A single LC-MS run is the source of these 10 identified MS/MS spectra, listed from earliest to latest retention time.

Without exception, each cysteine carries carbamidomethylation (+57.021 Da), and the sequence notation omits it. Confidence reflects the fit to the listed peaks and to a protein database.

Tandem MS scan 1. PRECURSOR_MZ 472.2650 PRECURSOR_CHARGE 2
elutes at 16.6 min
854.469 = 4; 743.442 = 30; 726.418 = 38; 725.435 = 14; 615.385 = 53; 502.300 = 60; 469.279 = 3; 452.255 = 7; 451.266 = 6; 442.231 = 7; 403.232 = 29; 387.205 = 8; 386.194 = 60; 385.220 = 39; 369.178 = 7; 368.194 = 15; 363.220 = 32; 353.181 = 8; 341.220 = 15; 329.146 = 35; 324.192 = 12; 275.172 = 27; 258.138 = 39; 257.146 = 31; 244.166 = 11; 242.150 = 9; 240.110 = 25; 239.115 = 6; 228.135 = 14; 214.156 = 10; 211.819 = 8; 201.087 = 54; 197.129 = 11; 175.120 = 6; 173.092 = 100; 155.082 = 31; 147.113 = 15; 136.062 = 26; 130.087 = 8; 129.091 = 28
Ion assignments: 130.087 y1-NH3, 147.113 y1, 173.092 a2, 201.087 b2, 214.156 int(QL-CO), 228.135 int(VQ), 242.150 int(QL), 275.172 y2, 329.146 b3, 341.220 int(QLV), 385.220 y3-H2O, 403.232 y3, 442.231 b4, 469.279 int(QLVQ), 502.300 y4, 615.385 y5, 726.418 y6-NH3, 743.442 y6, 854.469 y7-H2O
Peptide call: AEQLVQQK
Reliability: confident, 99%
Mods: none
Error: +2.1 ppm
Cleavages seen: 6 of 7

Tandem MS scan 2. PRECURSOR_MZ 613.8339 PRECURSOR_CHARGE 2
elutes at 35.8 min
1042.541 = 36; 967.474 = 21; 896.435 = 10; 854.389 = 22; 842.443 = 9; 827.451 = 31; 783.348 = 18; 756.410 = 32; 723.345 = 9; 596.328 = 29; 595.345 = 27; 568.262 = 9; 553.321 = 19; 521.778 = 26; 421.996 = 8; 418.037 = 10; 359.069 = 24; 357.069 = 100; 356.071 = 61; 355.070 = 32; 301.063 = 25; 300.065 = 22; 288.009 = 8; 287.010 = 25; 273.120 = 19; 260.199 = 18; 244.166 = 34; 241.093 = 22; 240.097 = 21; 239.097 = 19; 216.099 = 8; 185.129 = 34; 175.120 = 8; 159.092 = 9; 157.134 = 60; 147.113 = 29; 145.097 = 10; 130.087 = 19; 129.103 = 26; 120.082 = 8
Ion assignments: 129.103 y1-H2O, 130.087 y1-NH3, 147.113 y1, 157.134 a2, 185.129 b2, 244.166 a3, 260.199 y2, 521.778 y9^2+, 723.345 b7, 756.410 y6, 827.451 y7, 854.389 b8, 967.474 b9, 1042.541 y9
Peptide call: ALSQAHDMLLK
Reliability: confident, 99%
Mods: none
Error: +3.5 ppm
Cleavages seen: 7 of 10

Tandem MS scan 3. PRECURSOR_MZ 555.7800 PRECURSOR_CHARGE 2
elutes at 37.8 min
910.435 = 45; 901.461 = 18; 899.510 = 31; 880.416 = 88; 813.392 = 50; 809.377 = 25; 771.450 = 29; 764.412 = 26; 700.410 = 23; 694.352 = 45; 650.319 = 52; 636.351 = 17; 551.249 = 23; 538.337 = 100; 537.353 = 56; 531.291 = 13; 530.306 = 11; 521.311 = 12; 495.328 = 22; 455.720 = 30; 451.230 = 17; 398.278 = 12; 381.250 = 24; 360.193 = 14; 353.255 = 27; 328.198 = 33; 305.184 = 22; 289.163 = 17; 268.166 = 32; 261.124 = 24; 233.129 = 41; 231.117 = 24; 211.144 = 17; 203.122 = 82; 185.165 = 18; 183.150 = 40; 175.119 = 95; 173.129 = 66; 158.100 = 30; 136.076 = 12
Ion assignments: 136.076 imm. Y, 173.129 a2, 305.184 y3, 360.193 int(VPY), 455.720 y8^2+, 551.249 y5, 650.319 y6, 813.392 y7, 910.435 y8
Peptide call: TVPYVMDGTK
Reliability: confident, 99%
Mods: none
Error: +2.5 ppm
Cleavages seen: 5 of 9
Probable second peptide in the scan: MVADYIENR (2+, m/z 555.77): 175.119 y1, 231.117 b2, 289.163 y2, 531.291 y4, 694.352 y5, 809.377 y6, 880.416 y7

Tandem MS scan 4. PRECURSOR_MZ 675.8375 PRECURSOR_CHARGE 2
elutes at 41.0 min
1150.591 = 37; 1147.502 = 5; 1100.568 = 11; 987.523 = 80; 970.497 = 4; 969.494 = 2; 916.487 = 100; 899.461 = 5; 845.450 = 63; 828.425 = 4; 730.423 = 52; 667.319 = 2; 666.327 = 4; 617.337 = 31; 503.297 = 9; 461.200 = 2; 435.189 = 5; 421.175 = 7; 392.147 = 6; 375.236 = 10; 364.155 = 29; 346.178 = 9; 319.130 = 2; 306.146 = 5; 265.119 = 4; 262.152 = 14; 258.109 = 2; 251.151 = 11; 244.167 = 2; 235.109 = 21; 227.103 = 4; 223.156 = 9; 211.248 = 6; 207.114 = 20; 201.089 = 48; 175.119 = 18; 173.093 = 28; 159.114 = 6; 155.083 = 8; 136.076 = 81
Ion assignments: 136.076 imm. Y, 173.093 a2, 175.119 y1, 201.089 b2, 207.114 int(YA-CO), 235.109 int(YA), 258.109 int(AAD), 262.152 y2, 306.146 int(YAA), 364.155 b3, 375.236 y3, 421.175 int(YAAD), 435.189 b4, 503.297 y4, 617.337 y5, 667.319 precursor-NH3^2+, 730.423 y6, 828.425 y7-NH3, 845.450 y7, 899.461 y8-NH3, 916.487 y8, 970.497 y9-NH3, 987.523 y9, 1150.591 y10
Peptide call: AEYAADLNQISR
Reliability: confident, 99%
Mods: none
Error: +2.1 ppm
Cleavages seen: 10 of 11

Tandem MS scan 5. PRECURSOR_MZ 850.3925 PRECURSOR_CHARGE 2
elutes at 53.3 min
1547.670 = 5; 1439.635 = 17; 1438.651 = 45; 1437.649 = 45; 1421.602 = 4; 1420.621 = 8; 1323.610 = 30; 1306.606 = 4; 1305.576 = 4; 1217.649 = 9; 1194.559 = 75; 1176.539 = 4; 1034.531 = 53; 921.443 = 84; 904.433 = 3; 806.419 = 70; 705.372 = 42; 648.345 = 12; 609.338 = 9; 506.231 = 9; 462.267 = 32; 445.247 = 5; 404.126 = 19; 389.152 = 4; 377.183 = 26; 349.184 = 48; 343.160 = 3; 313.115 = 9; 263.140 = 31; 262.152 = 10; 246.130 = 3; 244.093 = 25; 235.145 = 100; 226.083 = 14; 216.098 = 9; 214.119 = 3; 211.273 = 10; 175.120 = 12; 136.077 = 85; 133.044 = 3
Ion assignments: 133.044 imm. C(cam), 136.077 imm. Y, 175.120 y1, 214.119 int(VN), 216.098 int(NE-CO), 226.083 int(NE-H2O), 235.145 a2, 244.093 int(NE), 262.152 y2, 263.140 b2, 343.160 int(VNE), 349.184 y3, 377.183 b3, 389.152 int(CLD), 404.126 int(NEC), 445.247 y4-NH3, 462.267 y4, 506.231 b4, 648.345 y5, 705.372 y6, 806.419 y7, 921.443 y8, 1034.531 y9, 1176.539 y10-H2O, 1194.559 y10, 1323.610 y11, 1420.621 b12-H2O, 1421.602 b12-NH3, 1437.649 y12, 1438.651 b12
Peptide call: YVNECLDTGWISSR
Reliability: confident, 99%
Mods: only the fixed ones
Error: +1.9 ppm
Cleavages seen: 12 of 13

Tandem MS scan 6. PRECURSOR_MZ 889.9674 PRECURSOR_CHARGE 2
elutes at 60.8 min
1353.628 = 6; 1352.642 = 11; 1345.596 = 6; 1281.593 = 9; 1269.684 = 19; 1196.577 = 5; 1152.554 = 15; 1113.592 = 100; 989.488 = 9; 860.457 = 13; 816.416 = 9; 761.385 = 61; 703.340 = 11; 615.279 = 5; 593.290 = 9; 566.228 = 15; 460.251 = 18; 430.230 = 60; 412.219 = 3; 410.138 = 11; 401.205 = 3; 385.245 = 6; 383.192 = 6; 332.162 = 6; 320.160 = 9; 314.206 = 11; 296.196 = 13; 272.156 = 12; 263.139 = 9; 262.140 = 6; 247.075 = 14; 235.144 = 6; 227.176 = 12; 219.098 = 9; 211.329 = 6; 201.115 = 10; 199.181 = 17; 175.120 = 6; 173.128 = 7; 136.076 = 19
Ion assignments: 136.076 imm. Y, 199.181 a2, 227.176 b2, 262.140 y2, 296.196 b3-H2O, 314.206 b3, 332.162 int(PAY), 385.245 int(ISLA), 401.205 int(SLAE), 412.219 y4-H2O, 430.230 y4, 593.290 y5, 615.279 int(PAYPAD), 761.385 y7, 860.457 y8, 989.488 y9, 1152.554 y10, 1281.593 y11, 1352.642 y12
Peptide call: LISLAEYEVPAYPADK
Reliability: confident, 99%
Mods: none
Error: +3.6 ppm
Cleavages seen: 11 of 15

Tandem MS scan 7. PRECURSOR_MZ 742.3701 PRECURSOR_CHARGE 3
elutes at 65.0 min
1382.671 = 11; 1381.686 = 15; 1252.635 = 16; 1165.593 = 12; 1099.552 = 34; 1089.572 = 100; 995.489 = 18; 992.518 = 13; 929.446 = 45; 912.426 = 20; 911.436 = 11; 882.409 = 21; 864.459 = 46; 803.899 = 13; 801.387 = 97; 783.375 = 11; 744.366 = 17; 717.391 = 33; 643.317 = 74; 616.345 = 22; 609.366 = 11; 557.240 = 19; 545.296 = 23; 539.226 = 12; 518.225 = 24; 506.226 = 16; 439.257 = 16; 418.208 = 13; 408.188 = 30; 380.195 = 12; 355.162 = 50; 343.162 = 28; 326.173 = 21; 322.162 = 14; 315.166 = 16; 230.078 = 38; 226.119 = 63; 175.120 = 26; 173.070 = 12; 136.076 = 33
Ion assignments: 136.076 imm. Y, 175.120 y1, 230.078 b3, 315.166 a4, 343.162 b4, 355.162 int(PQE), 506.226 b5, 518.225 int(PQEY), 616.345 y5, 717.391 y6, 803.899 y13^2+, 864.459 y7, 992.518 y8, 1089.572 y9, 1252.635 y10, 1381.686 y11
Peptide call: DGGLYLPQEYPQFTAEQIR
Reliability: confident, 99%
Mods: none
Error: +3.8 ppm
Cleavages seen: 12 of 18

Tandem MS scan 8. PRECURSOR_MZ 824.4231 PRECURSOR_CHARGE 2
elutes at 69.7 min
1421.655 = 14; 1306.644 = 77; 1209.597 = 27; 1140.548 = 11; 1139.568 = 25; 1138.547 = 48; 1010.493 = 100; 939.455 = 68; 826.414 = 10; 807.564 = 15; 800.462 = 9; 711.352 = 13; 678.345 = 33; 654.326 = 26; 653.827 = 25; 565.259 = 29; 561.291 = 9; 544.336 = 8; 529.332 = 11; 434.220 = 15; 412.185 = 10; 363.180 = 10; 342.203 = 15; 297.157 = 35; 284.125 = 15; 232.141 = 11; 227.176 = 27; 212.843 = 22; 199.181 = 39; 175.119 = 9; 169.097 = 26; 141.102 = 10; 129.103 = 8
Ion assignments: 141.102 int(PA-CO), 169.097 int(PA), 175.119 y1, 199.181 a2, 227.176 b2, 232.141 y2, 284.125 int(DPA), 297.157 int(PAQ), 342.203 b3, 363.180 y3, 412.185 int(DPAQ), 434.220 y4, 565.259 y5, 653.827 y12^2+, 654.326 y12^2+ M+1, 678.345 y6, 939.455 y8, 1010.493 y9, 1138.547 y10, 1209.597 y11, 1306.644 y12
Peptide call: LLDPAQANFLMAMGR
Reliability: confident, 99%
Mods: none
Error: +2.7 ppm
Cleavages seen: 12 of 14

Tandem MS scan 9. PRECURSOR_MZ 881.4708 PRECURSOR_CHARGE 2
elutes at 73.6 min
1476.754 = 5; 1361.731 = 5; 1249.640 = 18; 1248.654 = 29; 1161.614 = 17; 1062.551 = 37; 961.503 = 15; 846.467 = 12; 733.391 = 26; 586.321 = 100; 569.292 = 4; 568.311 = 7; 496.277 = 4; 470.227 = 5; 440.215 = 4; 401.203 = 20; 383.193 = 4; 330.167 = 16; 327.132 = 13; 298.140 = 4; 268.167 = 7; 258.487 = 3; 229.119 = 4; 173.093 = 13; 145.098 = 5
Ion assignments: 145.098 a2, 173.093 b2, 229.119 int(LD), 268.167 b3-H2O, 327.132 int(PGGD), 330.167 int(TLD), 383.193 b4-H2O, 401.203 b4, 440.215 int(PGGDL), 496.277 b5-H2O, 568.311 y6-H2O, 569.292 y6-NH3, 586.321 y6, 733.391 y7, 846.467 y8, 961.503 y9, 1062.551 y10, 1161.614 y11, 1248.654 y12, 1361.731 y13, 1476.754 y14
Peptide call: ATLDLSVTDLFPGGDLK
Reliability: confident, 99%
Mods: none
Error: +4.2 ppm
Cleavages seen: 10 of 16

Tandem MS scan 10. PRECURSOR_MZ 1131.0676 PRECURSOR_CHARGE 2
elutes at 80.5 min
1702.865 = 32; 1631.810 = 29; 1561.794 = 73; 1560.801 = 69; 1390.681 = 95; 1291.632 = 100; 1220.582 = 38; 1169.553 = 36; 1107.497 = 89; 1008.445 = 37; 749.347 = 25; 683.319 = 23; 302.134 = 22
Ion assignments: 302.134 b3, 683.319 b7-H2O, 749.347 y7, 1008.445 y9, 1107.497 y10, 1220.582 y11, 1291.632 y12, 1390.681 y13, 1560.801 y15, 1561.794 y15 M+1, 1631.810 y16, 1702.865 y17
Peptide call: TEAAWAAGLVAIVCVGETASER
Reliability: fairly confident, 90%
Mods: only the fixed ones
Error: +2.2 ppm
Cleavages seen: 10 of 21

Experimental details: The biological material was derived from Brucella abortus. The protease used was trypsin. The mass spectrometer used for acquisition was Q Exactive.